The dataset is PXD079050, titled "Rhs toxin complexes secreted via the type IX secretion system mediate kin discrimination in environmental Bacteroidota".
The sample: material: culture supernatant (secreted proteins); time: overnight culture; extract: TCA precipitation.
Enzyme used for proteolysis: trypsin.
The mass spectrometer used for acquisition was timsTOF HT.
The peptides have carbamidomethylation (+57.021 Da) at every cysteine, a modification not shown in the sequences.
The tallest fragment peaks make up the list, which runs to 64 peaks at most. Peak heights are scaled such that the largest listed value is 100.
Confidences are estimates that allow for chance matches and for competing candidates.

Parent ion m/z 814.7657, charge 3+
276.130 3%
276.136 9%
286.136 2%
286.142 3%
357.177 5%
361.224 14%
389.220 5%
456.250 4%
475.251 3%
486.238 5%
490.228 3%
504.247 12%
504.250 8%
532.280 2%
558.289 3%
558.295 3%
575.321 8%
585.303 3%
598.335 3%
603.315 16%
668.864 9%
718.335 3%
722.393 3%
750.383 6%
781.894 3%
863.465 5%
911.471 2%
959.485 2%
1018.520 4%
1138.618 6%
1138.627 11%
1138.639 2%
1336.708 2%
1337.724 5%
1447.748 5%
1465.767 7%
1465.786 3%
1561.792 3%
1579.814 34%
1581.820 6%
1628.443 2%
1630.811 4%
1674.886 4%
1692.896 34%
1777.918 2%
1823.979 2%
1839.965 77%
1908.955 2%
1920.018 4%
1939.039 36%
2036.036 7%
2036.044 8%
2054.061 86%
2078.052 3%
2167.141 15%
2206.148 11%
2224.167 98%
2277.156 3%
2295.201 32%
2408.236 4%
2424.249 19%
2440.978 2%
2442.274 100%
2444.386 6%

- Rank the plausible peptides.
  FAGLDVFINEPTPSKEVLNHSK
Confidence in the match: 99%
Lower-ranked matches: none

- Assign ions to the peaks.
  y5 (598.335), y10 (1138.618), y12²⁺ (668.864), y13 (1465.767), y14 (1579.814), y15 (1692.896), y16 (1839.965), y17 (1939.039), y18 (2054.061), y19 (2167.141), y20 (2224.167), y21 (2295.201), b3 (276.136), b4 (389.220), b5 (504.247), b6 (603.315), b7 (750.383), b8 (863.465), y13-H2O (1447.748), y14-H2O (1561.792), y14-NH3²⁺ (781.894), y15-H2O (1674.886), y16-H2O²⁺ (911.471), y18-H2O (2036.044), y18-H2O²⁺ (1018.520), y20-H2O (2206.148), b5-H2O (486.238), b6-H2O (585.303), a4 (361.224), a6 (575.321), a7 (722.393), precursor (2442.274), internal GLD (286.142), internal INE (357.177)

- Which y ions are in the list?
  y5, y10, y12, y13, y14, y15, y16, y17, y18, y19, y20 and y21.